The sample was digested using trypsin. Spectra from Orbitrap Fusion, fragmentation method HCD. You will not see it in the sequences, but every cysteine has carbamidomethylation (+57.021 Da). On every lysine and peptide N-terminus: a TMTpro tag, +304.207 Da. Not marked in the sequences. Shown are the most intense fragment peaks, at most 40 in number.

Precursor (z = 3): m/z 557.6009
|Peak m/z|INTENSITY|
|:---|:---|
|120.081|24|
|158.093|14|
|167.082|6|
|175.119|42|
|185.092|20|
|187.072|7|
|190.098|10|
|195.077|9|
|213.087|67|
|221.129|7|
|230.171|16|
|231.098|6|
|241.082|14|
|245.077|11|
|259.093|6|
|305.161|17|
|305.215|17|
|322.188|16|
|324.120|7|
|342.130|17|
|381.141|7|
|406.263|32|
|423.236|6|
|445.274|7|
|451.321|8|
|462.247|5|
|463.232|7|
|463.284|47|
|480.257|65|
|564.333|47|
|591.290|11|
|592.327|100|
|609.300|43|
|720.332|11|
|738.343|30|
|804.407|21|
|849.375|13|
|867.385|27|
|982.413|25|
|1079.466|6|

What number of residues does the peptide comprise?
Residues: 12.

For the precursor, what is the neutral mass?
That works out to 1669.781 Da: (m/z − 1.00728) × 3.

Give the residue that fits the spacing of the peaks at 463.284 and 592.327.
Measured gap 129.043 versus residue mass 129.043: a match to glutamate (E).

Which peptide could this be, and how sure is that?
{"TGEPDEEEGTFR": 0.99}

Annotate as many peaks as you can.
b3: 592.327
int(PD): 213.087
y4: 480.257
b2: 463.284
a3: 564.333
y5: 609.300
y1: 175.119
b1: 406.263
y6: 738.343
y7: 867.385
y8: 982.413
F immonium: 120.081
b5: 804.407
int(PD-CO): 185.092
intact tag: 305.215
int(EPD): 342.130
y2-NH3: 305.161
y2: 322.188
y1-NH3: 158.093
int(EE-H2O): 241.082
y7-H2O: 849.375
int(DE): 245.077
y5-H2O: 591.290
y6-H2O: 720.332
int(EPD-H2O): 324.120
int(GE): 187.072
y4-NH3: 463.232
b2-H2O: 445.274
y3: 423.236
int(EE): 259.093
int(EE-CO): 231.098
y9: 1079.466
y4-H2O: 462.247

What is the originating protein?
Phospholemman (Fxyd1, O08589), residues 70 to 81.